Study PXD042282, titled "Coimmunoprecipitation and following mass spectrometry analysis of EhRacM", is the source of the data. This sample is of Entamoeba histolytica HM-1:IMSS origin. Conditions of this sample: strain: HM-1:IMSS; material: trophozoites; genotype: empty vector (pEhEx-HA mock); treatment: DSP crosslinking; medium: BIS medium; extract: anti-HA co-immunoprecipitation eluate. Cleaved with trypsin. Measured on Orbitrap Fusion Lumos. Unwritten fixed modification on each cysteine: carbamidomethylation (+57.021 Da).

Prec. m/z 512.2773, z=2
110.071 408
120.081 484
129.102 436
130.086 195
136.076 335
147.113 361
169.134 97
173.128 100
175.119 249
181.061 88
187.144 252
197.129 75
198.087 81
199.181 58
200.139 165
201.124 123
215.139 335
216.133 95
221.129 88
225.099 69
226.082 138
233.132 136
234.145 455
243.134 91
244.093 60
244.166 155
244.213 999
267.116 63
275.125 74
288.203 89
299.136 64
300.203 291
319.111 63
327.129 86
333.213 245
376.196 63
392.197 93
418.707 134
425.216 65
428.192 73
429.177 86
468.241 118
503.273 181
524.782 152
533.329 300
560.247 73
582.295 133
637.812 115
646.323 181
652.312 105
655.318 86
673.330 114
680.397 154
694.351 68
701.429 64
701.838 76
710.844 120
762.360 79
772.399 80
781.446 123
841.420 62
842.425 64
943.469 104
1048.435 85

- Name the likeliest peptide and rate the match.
    QNTFSIVSK	99%

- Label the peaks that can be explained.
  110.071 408 none
120.081 484 immonium F
129.102 436 y1-H2O
130.086 195 y1-NH3
136.076 335 none
147.113 361 y1
169.134 97 none
173.128 100 none
175.119 249 none
181.061 88 none
187.144 252 none
197.129 75 none
198.087 81 none
199.181 58 none
200.139 165 none
201.124 123 none
215.139 335 y4-NH3++
216.133 95 y2-H2O
221.129 88 none
225.099 69 b2-H2O
226.082 138 b2-NH3
233.132 136 none
234.145 455 y2
243.134 91 none
244.093 60 none
244.166 155 none
244.213 999 none
267.116 63 none
275.125 74 none
288.203 89 none
299.136 64 none
300.203 291 none
319.111 63 none
327.129 86 b3-NH3
333.213 245 y3
376.196 63 none
392.197 93 none
418.707 134 none
425.216 65 none
428.192 73 none
429.177 86 none
468.241 118 none
503.273 181 parent-H2O++
524.782 152 none
533.329 300 y5
560.247 73 b5-H2O
582.295 133 none
637.812 115 none
646.323 181 none
652.312 105 none
655.318 86 none
673.330 114 b6-H2O
680.397 154 y6
694.351 68 none
701.429 64 none
701.838 76 none
710.844 120 none
762.360 79 none
772.399 80 b7-H2O
781.446 123 y7
841.420 62 none
842.425 64 none
943.469 104 none
1048.435 85 none

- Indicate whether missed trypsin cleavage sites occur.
  Zero missed sites.

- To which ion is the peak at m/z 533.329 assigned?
  The signal at m/z 533.329 corresponds to y5, namely the last 5 residues (SIVSK), charge 1+.

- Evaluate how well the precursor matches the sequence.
  Calculation gives m/z 512.2771, hence an error of +0.4 ppm.

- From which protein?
  Actin binding protein, putative (EHI_103450, C4LVI9), residues 65 to 73.